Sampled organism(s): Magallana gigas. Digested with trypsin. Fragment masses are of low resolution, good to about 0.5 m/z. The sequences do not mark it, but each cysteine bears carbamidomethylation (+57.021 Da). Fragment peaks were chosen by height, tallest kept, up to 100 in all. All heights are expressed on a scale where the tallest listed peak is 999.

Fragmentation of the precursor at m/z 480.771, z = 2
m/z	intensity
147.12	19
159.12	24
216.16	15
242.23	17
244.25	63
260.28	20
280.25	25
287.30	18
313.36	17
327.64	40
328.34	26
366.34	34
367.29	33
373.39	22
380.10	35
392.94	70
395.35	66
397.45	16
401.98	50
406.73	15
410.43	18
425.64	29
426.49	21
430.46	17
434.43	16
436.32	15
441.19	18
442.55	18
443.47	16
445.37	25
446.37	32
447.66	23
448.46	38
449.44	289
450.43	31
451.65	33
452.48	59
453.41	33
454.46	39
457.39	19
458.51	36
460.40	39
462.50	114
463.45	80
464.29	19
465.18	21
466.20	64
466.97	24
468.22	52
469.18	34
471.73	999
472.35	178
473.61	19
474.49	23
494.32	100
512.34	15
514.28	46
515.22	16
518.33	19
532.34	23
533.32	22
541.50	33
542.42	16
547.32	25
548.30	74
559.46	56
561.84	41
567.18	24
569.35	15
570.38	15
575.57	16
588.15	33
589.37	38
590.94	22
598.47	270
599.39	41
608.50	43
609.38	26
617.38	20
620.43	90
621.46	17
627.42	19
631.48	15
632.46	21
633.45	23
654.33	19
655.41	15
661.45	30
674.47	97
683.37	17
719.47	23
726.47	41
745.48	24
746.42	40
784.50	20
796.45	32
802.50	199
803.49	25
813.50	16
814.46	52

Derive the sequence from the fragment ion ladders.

Precursor: m/z 480.771; charge: 2+; neutral mass: 959.527 Da.

For the y series, read from the C-terminus and start from water plus a proton (19.018):
y2 260.28: +241.26 = a gap, perhaps K/Q + L/I
y4 472.35: +212.07 = a gap, perhaps D + P, or L/I + V
y5 559.46: +87.11 = S
y6 674.47: +115.01 = D
y7 745.48: +71.01 = A
y8 802.50: +57.02 = G
Intact peptide (MH+) less the final y ion: 158.03 = a gap, perhaps A + S, or G + T

b series, read from the N-terminus, starting from a proton (1.007):
b2 159.12: +158.11 = a gap, perhaps A + S, or G + T
b ion 814.46: +655.34 = unidentified residues
From the last b ion to the whole peptide (MH+, less water): 128.06 = K/Q

b 814.46 plus y 260.28 differs from the neutral mass plus two protons by 113.20 = L/I

Together the steps give <gap 158.11>GADS<gap 212.07>L(K/Q), with each open stretch written as its mass. L = Leu or Ile.

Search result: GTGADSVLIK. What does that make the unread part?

The gap of 158.11 is GT, calculated 158.069.
The gap of 212.07 is VL, calculated 212.152.
The whole peptide comes to 959.529 Da, against 959.527 measured.

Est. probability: 0.99
Fragment matches: [(260.28, "y2"), (472.35, "y4"), (559.46, "y5"), (674.47, "y6"), (745.48, "y7"), (802.50, "y8"), (159.12, "b2"), (814.46, "b9"), (541.50, "y5-H2O"), (796.45, "b9-H2O"), (471.73, "prec-H2O^2"), (803.49, "y8 M+1")]